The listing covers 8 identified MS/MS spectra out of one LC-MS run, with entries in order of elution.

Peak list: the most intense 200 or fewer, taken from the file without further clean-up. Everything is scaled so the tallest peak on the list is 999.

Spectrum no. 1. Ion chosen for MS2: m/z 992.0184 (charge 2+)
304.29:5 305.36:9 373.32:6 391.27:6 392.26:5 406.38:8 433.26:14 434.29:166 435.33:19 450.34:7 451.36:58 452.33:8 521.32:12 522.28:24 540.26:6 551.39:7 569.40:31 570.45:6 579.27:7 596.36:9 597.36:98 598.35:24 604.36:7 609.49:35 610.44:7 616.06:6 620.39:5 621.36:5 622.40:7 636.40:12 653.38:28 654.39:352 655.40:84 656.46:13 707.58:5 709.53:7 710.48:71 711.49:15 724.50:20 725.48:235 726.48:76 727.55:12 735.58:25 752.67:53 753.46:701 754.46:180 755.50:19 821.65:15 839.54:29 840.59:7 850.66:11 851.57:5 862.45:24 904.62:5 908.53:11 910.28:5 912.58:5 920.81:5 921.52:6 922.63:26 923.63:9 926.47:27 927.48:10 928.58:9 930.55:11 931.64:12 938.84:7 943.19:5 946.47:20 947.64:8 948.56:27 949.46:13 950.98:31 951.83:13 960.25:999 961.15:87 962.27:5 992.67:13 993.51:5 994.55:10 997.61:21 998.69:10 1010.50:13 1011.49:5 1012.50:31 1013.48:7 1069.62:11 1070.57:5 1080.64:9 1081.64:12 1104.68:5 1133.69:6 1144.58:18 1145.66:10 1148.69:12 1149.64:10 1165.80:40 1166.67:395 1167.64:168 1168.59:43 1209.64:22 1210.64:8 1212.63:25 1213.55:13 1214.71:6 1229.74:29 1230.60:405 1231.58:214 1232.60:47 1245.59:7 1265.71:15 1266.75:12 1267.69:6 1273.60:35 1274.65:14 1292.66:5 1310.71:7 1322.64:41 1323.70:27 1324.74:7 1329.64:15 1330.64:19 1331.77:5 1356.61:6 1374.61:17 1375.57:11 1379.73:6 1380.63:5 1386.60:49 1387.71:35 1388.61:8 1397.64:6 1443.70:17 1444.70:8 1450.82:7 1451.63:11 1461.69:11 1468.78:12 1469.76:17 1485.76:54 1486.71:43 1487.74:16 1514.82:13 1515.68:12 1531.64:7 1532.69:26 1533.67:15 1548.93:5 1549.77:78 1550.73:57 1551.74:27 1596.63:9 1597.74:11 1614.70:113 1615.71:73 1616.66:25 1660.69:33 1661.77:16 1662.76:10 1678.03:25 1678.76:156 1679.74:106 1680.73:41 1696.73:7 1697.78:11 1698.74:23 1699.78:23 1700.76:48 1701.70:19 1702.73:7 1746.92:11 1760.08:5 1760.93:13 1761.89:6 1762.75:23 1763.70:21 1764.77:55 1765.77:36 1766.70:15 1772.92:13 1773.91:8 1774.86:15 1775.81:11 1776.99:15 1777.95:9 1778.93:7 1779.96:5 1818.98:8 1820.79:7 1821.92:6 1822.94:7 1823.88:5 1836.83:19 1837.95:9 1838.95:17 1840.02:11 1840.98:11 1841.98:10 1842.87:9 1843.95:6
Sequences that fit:
- (+304.21)-EYGVPFM(+15.99)ETSAK(+304.21) (confidence 99%)
Monoisotopic mass: 1982.0280 Da; Neutral mass: 1982.022 Da; Order taken from the database: P5-F6
Peak identities:
434.29 → b1
435.33 → b1 iso1
451.36 → y1
452.33 → y1 iso1
522.28 → y2
569.40 → a2
597.36 → b2
598.35 → b2 iso1
609.49 → y3
610.44 → y3 iso1
654.39 → b3
655.40 → b3 iso1
710.48 → y4
711.49 → y4 iso1
725.48 → a4
735.58 → b4-H2O
753.46 → b4
754.46 → b4 iso1
839.54 → y5
840.59 → y5 iso1
997.61 → b6
998.69 → b6 iso1
1212.63 → y8-H2O
1213.55 → y8-H2O iso1
1230.60 → y8
1231.58 → y8 iso1
1273.60 → b8
1274.65 → b8 iso1
1532.69 → b11
1533.67 → b11 iso1
1549.77 → y11
1550.73 → y11 iso1

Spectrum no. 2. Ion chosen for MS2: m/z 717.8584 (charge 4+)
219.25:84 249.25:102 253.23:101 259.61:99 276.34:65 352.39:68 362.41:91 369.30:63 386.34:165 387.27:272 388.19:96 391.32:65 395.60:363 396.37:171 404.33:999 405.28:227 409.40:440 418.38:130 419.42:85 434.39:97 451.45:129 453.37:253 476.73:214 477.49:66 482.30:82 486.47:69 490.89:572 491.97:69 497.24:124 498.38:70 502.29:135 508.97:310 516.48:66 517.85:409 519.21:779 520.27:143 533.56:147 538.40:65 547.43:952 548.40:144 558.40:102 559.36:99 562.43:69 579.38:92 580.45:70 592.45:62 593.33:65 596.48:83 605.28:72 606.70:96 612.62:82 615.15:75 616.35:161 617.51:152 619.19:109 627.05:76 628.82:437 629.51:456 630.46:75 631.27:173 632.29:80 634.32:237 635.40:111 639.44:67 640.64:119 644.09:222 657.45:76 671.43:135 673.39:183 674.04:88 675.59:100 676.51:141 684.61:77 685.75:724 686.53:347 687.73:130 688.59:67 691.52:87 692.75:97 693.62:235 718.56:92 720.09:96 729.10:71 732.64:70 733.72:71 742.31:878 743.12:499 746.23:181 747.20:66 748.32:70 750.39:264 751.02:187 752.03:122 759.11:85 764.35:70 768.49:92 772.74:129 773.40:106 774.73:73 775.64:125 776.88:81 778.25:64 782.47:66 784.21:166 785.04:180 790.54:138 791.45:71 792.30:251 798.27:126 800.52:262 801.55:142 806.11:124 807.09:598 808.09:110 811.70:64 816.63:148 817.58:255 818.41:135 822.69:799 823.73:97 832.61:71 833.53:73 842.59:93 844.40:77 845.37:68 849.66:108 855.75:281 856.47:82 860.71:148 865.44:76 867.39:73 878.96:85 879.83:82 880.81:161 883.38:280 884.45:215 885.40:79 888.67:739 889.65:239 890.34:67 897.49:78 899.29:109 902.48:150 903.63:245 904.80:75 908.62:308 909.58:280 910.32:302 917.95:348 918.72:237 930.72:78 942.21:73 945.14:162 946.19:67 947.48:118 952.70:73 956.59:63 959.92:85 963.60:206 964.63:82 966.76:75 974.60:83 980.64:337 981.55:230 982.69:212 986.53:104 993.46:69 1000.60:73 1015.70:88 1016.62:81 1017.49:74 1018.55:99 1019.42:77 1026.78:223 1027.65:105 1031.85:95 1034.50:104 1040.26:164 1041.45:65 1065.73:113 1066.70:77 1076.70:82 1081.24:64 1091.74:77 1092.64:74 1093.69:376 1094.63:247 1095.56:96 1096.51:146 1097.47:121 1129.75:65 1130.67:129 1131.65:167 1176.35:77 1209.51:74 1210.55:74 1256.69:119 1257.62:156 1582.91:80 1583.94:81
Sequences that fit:
- (+304.21)-GRGLEYLYLNVHDEDRDDQTR (confidence 99%)
Monoisotopic mass: 2867.4105 Da; Neutral mass: 2867.404 Da; Order taken from the database: R2-E5, E14-D15, T20-R21
Peak identities:
276.34 → y2
362.41 → b1
404.33 → y3
405.28 → y3 iso1
409.40 → b5++
490.89 → b6++
517.85 → y8++
519.21 → y4
520.27 → y4 iso1
547.43 → a3 or b7++
558.40 → b3-NH3
616.35 → y5-H2O
628.82 → b8++
634.32 → y5
635.40 → y5 iso1
644.09 → y10++
671.43 → b4-NH3
685.75 → b9++
693.62 → y11++
742.31 → b10++
750.39 → y12++
790.54 → y6
791.45 → y6 iso1
792.30 → b11++
800.52 → b5-NH3
801.55 → b5-NH3 iso1
807.09 → y13++
817.58 → b5
818.41 → b5 iso1
822.69 → b18+++
860.71 → b12++
888.67 → y14++
917.95 → b13++
945.14 → y15++
963.60 → b6-NH3
964.63 → b6-NH3 iso1
980.64 → b6
981.55 → b6 iso1
1026.78 → y16++
1034.50 → y8
1040.26 → b15++
1076.70 → b7-NH3
1093.69 → b7
1094.63 → b7 iso1
1256.69 → b8
1582.91 → b11
1583.94 → b11 iso1

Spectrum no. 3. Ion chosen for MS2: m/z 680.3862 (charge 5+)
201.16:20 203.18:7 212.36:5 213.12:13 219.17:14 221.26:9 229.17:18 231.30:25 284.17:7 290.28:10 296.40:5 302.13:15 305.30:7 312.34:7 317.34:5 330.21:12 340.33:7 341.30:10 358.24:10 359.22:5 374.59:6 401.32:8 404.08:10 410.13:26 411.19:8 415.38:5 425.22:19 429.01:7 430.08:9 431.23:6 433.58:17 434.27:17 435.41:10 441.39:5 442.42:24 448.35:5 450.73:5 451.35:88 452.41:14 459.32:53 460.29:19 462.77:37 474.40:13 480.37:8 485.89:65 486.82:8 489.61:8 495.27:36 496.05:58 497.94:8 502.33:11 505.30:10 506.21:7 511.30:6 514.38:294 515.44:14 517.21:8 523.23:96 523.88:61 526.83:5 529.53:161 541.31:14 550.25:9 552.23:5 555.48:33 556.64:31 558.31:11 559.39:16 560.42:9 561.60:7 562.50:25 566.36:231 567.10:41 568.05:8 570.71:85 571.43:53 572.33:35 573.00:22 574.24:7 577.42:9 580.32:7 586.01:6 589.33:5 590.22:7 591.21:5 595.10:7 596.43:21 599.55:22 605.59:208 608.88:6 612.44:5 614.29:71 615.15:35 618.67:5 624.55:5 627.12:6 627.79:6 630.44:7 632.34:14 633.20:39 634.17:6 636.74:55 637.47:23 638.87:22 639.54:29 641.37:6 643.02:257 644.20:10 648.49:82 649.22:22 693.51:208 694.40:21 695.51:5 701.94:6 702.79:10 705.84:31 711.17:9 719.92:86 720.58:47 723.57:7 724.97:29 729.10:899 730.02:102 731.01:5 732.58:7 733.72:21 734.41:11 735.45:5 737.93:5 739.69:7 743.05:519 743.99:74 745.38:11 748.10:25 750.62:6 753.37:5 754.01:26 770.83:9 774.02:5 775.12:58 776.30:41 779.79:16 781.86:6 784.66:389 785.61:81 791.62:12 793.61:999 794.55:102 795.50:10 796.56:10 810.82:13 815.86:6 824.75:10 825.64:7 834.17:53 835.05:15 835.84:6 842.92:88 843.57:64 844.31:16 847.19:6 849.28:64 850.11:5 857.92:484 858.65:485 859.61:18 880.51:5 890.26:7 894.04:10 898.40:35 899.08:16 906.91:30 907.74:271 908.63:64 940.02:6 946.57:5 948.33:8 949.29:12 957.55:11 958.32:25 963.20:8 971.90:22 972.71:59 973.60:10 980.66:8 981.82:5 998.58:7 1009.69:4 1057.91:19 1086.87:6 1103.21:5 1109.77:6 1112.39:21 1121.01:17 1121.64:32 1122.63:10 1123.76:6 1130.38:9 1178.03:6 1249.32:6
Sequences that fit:
- (+304.21)-EK(+304.21)GADYLVTEVENGGSLGSK(+304.21)K(+304.21) (confidence 99%)
Monoisotopic mass: 3396.9175 Da; Neutral mass: 3396.895 Da; Order taken from the database: E1-L7, T9-E10, E12-G14, G15-S16, G18-K20
Peak identities:
451.35 → y1
452.41 → y1 iso1
514.38 → y4++
523.23 → y10-H2O+++
570.71 → y5++
643.02 → y7++
693.51 → b7++
743.05 → b8++
842.92 → y11++
857.92 → b10++
907.74 → b11++

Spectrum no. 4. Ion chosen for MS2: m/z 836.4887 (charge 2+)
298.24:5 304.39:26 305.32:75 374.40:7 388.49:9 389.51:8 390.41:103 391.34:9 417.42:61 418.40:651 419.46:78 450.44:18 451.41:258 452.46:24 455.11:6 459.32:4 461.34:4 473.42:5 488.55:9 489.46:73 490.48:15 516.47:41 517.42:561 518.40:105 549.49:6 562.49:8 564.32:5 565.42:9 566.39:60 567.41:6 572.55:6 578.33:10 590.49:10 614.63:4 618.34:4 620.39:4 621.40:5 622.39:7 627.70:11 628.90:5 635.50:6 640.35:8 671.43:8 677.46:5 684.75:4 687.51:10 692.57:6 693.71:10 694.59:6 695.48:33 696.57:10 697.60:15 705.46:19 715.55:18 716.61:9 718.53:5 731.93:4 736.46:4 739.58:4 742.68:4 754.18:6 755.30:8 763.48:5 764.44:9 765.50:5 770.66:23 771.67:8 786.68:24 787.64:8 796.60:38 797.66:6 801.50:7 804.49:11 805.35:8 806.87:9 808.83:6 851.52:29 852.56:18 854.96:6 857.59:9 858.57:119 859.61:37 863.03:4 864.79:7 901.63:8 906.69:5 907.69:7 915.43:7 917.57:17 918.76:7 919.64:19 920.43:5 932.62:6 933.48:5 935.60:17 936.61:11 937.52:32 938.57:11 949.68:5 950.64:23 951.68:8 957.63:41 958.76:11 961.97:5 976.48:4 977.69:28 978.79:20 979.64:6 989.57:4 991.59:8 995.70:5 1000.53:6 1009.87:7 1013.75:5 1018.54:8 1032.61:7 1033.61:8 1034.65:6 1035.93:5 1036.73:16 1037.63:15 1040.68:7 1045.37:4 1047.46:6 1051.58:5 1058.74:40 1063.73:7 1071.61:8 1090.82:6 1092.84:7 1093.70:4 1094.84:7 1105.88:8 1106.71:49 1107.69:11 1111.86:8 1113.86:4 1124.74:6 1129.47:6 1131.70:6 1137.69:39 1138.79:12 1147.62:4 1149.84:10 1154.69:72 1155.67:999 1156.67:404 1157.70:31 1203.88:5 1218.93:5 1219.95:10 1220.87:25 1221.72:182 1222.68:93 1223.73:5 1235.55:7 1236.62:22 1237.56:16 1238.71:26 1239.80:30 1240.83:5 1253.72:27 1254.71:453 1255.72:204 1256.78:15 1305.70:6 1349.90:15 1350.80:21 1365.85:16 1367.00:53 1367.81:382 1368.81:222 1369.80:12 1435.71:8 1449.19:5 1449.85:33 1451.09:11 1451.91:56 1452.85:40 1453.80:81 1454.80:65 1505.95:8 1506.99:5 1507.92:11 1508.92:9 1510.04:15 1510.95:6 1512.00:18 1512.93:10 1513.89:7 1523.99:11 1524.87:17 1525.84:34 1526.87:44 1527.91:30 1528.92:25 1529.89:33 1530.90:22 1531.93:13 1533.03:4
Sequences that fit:
- (+304.21)-IVPTVYEDK(+304.21) (confidence 99%)
Monoisotopic mass: 1670.9704 Da; Neutral mass: 1670.963 Da; Order taken from the database: none
Peak identities:
390.41 → a1
418.40 → b1
419.46 → b1 iso1
451.41 → y1
452.46 → y1 iso1
489.46 → a2
517.42 → b2
518.40 → b2 iso1
566.39 → y2
567.41 → y2 iso1
695.48 → y3
696.57 → y3 iso1
786.68 → a5
796.60 → b5-H2O
797.66 → b5-H2O iso1
858.57 → y4
859.61 → y4 iso1
957.63 → y5
958.76 → y5 iso1
977.69 → b6
978.79 → b6 iso1
1058.74 → y6
1106.71 → b7
1107.69 → b7 iso1
1137.69 → y7-H2O
1138.79 → y7-H2O iso1
1155.67 → y7
1156.67 → y7 iso1
1221.72 → b8
1222.68 → b8 iso1
1254.71 → y8
1255.72 → y8 iso1

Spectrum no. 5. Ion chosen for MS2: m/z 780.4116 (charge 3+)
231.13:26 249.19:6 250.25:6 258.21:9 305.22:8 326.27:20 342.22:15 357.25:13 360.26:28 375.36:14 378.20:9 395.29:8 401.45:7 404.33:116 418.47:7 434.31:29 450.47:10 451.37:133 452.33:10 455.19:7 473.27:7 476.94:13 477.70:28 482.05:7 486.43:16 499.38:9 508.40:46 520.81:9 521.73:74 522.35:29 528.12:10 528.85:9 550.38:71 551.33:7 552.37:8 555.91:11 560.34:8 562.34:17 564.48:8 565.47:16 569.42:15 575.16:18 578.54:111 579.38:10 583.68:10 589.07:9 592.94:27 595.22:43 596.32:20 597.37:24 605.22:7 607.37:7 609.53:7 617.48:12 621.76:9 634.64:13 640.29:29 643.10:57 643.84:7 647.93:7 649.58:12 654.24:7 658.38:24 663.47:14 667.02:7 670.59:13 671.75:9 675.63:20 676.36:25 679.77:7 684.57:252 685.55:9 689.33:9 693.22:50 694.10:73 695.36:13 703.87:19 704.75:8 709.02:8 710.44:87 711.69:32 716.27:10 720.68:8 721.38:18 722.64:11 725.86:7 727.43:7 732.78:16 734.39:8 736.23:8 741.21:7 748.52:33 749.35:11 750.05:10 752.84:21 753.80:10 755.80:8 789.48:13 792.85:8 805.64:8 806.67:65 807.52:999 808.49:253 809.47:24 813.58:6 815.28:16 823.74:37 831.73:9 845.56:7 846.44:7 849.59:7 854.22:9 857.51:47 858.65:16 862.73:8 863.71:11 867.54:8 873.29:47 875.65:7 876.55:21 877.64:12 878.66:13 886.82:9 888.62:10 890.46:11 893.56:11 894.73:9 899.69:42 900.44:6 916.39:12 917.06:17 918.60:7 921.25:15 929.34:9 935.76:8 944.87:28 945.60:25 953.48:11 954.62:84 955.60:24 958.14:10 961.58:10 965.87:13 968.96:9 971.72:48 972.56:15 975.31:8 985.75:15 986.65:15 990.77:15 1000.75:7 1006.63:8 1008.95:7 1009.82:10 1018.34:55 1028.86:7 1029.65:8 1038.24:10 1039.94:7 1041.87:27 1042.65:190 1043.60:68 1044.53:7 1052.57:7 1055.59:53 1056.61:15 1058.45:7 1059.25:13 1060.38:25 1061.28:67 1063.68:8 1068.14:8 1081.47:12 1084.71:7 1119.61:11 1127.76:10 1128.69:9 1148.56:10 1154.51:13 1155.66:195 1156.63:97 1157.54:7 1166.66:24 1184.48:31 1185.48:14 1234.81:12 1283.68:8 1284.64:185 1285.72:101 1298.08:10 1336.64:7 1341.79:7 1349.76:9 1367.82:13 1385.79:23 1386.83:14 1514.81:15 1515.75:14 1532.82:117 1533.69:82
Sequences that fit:
- (+304.21)-EYLFNAIETM(+15.99)PC(+57.02)VK(+304.21) (confidence 99%)
Monoisotopic mass: 2338.2163 Da; Neutral mass: 2338.213 Da; Order taken from the database: E1-Y2, L3-F4, N5-A6, P11-C12
Peak identities:
404.33 → y4++
451.37 → y1
452.33 → y1 iso1
550.38 → y2
551.33 → y2 iso1
578.54 → b7++
592.94 → y7++
597.37 → b2
643.10 → b8++
684.57 → b9-H2O++
710.44 → y3 or b3
807.52 → y4
808.49 → y4 iso1
857.51 → b4
858.65 → b4 iso1
954.62 → y5
955.60 → y5 iso1
1042.65 → b6
1043.60 → b6 iso1
1055.59 → y6
1056.61 → y6 iso1
1155.66 → b7
1156.63 → b7 iso1
1166.66 → y7-H2O
1284.64 → b8
1285.72 → b8 iso1
1385.79 → b9
1386.83 → b9 iso1
1532.82 → b10
1533.69 → b10 iso1

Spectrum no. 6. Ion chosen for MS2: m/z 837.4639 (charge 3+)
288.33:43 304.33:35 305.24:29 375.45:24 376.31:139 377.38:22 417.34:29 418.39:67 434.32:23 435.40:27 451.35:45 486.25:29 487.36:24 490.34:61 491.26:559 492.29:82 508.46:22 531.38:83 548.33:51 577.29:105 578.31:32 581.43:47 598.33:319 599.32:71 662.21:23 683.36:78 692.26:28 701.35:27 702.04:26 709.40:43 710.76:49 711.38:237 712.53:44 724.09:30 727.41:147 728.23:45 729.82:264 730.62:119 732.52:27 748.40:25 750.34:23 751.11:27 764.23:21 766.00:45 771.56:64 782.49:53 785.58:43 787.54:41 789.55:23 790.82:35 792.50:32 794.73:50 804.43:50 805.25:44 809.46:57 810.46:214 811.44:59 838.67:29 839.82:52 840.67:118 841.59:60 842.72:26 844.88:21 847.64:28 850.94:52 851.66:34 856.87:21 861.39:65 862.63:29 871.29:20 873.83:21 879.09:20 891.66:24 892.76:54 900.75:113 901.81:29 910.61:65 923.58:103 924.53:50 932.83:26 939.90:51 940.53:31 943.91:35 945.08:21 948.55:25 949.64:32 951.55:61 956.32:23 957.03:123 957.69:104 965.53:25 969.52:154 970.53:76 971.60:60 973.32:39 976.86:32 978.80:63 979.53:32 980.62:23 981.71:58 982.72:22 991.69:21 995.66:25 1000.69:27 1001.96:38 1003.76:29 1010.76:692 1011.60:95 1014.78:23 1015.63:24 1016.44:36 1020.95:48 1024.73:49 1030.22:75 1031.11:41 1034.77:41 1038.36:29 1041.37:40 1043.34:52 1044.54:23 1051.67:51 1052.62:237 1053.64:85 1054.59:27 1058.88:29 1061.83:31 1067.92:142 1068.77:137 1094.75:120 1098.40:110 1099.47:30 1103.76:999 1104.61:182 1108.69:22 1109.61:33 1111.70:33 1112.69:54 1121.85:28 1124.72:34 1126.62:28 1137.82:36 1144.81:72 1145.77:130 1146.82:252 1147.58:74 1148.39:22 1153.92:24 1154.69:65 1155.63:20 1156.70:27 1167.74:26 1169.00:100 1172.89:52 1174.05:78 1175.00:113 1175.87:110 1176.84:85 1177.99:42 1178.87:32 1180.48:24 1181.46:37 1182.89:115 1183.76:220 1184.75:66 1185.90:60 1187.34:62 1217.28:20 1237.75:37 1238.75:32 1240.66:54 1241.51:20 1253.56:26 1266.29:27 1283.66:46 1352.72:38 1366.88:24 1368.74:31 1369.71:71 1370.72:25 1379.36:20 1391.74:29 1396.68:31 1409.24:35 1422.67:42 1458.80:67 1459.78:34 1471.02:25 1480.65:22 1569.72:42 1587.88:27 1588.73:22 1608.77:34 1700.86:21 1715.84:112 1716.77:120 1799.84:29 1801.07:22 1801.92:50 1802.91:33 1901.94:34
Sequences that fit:
- (+304.21)-ADGYVLEGK(+304.21)ELEFYLR (confidence 99%)
Monoisotopic mass: 2509.3678 Da; Neutral mass: 2509.370 Da; Order taken from the database: none
Peak identities:
288.33 → y2
376.31 → b1
377.38 → b1 iso1
451.35 → y3
491.26 → b2
492.29 → b2 iso1
548.33 → b3
598.33 → y4
599.32 → y4 iso1
709.40 → y5-H2O
711.38 → b4
712.53 → b4 iso1
727.41 → y5
728.23 → y5 iso1
729.82 → y9++
810.46 → b5
811.44 → b5 iso1
840.67 → y6
841.59 → y6 iso1
900.75 → y12++
923.58 → b6
924.53 → b6 iso1
951.55 → y7-H2O
957.03 → b12++
969.52 → y7
970.53 → y7 iso1
1010.76 → y14++
1052.62 → b7
1053.64 → b7 iso1
1067.92 → y15++
1109.61 → b8
1169.00 → b15++
1458.80 → y9
1459.78 → y9 iso1
1587.88 → y10
1588.73 → y10 iso1

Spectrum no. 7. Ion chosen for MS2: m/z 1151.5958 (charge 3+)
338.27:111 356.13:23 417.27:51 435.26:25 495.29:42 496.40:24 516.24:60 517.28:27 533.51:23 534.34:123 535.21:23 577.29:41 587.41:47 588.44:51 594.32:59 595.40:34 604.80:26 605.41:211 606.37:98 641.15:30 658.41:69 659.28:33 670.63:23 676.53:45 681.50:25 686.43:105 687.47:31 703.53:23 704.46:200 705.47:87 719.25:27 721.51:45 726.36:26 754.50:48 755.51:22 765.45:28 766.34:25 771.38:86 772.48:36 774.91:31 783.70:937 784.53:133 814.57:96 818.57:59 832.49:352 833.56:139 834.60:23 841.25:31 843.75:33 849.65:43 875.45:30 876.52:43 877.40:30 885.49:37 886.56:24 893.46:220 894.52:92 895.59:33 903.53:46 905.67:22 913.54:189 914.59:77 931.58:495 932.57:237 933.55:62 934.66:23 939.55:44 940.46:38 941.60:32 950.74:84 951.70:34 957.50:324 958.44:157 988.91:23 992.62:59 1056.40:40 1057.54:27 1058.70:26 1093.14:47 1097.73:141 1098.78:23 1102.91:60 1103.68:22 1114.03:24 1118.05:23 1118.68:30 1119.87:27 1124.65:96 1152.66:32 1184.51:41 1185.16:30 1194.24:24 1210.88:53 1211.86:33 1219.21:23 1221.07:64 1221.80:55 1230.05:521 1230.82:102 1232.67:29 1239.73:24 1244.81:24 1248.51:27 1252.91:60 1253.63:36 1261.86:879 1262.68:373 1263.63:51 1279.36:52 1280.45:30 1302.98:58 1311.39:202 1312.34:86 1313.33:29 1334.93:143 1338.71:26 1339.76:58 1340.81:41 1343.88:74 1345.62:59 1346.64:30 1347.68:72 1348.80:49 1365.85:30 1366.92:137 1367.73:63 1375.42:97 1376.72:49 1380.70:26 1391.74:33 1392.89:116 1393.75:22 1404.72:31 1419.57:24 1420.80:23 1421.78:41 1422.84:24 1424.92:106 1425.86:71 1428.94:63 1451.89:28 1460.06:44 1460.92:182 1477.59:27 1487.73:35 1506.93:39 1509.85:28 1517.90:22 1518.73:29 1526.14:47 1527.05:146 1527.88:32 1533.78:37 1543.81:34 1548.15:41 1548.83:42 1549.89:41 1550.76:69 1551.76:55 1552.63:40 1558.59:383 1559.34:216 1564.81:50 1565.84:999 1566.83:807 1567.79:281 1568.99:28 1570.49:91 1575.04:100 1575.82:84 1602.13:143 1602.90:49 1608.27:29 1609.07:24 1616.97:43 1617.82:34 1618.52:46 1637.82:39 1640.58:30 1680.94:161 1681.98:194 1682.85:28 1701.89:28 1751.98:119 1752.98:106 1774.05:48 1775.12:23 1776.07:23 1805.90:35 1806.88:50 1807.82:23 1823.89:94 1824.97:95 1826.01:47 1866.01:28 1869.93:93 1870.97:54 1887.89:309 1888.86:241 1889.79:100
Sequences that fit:
- (+42.01)-AHSPVAVQVPGM(+15.99)QNNIADPEELFTK(+304.21)LER (confidence 99%)
Monoisotopic mass: 3451.7713 Da; Neutral mass: 3451.766 Da; Order taken from the database: A1-H2, P10-M12, Q13-I16, P19-E20, K25-R28
Peak identities:
338.27 → b3
435.26 → b4
534.34 → b5
535.21 → b5 iso1
605.41 → b6
606.37 → b6 iso1
686.43 → b7-H2O
687.47 → b7-H2O iso1
704.46 → b7
705.47 → b7 iso1
783.70 → y10++
832.49 → b8
833.56 → b8 iso1
849.65 → y4
913.54 → b9-H2O
931.58 → b9
932.57 → b9 iso1
950.74 → y5
951.70 → y5 iso1
1097.73 → y6
1098.78 → y6 iso1
1210.88 → y7
1211.86 → y7 iso1
1232.67 → b12
1261.86 → y19++
1311.39 → y20++
1339.76 → y8
1340.81 → y8 iso1
1375.42 → y21++
1424.92 → y22++
1558.59 → y25++
1565.84 → y10
1566.83 → y10 iso1
1602.13 → y26++
1680.94 → y11
1681.98 → y11 iso1
1701.89 → b16
1751.98 → y12
1752.98 → y12 iso1
1869.93 → b18-H2O
1887.89 → b18
1888.86 → b18 iso1

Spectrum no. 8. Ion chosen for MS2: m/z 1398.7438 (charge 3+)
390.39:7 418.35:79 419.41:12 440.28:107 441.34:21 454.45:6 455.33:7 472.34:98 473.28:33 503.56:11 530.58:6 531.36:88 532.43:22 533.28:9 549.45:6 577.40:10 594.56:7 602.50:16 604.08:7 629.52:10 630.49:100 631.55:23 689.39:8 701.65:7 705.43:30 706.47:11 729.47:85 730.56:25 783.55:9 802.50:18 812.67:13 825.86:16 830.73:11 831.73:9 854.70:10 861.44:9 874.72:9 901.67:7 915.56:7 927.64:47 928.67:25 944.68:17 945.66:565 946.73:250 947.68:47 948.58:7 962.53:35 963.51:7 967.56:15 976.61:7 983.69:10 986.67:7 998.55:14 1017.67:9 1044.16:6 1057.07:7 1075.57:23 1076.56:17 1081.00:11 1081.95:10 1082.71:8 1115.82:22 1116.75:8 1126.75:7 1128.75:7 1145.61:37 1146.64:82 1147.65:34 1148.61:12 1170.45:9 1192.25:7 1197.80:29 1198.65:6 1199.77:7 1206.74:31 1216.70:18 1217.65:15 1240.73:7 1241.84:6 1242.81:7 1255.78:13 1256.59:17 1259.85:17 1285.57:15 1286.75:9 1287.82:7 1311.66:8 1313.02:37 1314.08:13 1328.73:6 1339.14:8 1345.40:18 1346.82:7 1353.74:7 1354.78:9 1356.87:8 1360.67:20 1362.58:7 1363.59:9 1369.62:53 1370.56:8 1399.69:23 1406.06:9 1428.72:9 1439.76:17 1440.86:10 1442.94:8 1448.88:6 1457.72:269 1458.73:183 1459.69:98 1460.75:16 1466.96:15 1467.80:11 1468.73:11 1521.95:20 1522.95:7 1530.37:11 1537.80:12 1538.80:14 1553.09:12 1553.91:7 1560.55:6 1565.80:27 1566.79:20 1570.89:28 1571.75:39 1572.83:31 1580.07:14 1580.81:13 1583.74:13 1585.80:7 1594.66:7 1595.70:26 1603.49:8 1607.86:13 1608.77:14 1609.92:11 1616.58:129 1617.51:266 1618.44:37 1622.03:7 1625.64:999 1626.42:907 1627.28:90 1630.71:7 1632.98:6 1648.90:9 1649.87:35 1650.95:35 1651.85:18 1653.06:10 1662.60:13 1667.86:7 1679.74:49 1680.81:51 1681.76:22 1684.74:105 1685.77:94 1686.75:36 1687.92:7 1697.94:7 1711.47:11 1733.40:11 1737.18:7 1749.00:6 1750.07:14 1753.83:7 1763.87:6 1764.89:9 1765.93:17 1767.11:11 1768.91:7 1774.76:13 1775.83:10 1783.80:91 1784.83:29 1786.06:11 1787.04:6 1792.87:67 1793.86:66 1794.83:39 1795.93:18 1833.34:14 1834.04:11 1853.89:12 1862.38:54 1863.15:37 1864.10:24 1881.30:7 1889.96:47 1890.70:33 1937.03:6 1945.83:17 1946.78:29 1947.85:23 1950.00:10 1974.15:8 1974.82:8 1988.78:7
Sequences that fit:
- (+304.21)-LLVVTDPRADHQPLTEASYVNLPTIALC(+57.02)NTDSPLR (confidence 99%)
Monoisotopic mass: 4193.2097 Da; Neutral mass: 4193.210 Da; Order taken from the database: T5-D6, P7-Q12, P13-Y19, P23-I25, C28-D31, S32-R35
Peak identities:
418.35 → b1
419.41 → b1 iso1
472.34 → y4
473.28 → y4 iso1
531.36 → b2
532.43 → b2 iso1
630.49 → b3
631.55 → b3 iso1
729.47 → b4
730.56 → b4 iso1
927.64 → b6-H2O
928.67 → b6-H2O iso1
945.66 → b6
946.73 → b6 iso1
962.53 → y8
963.51 → y8 iso1
1075.57 → y9
1076.56 → y9 iso1
1146.64 → y10
1147.65 → y10 iso1
1313.02 → b21++
1457.72 → y13
1458.73 → y13 iso1
1570.89 → y14
1616.58 → y29-H2O++ or b27++
1625.64 → y29++
1649.87 → b12
1650.95 → b12 iso1
1684.74 → y15
1685.77 → y15 iso1
1783.80 → y16
1784.83 → y16 iso1

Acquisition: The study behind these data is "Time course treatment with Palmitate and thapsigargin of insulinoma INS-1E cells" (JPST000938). Organism: Rattus rattus. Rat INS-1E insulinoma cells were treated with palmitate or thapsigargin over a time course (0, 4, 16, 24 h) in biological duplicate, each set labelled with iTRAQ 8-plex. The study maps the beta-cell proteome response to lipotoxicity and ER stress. Sample details: material: INS-1E insulinoma cells; strain: INS-1E. The protease here was trypsin. Which instrument and fragmentation? LTQ Orbitrap Velos and CID. Expect fragment mass errors of up to 0.5 m/z.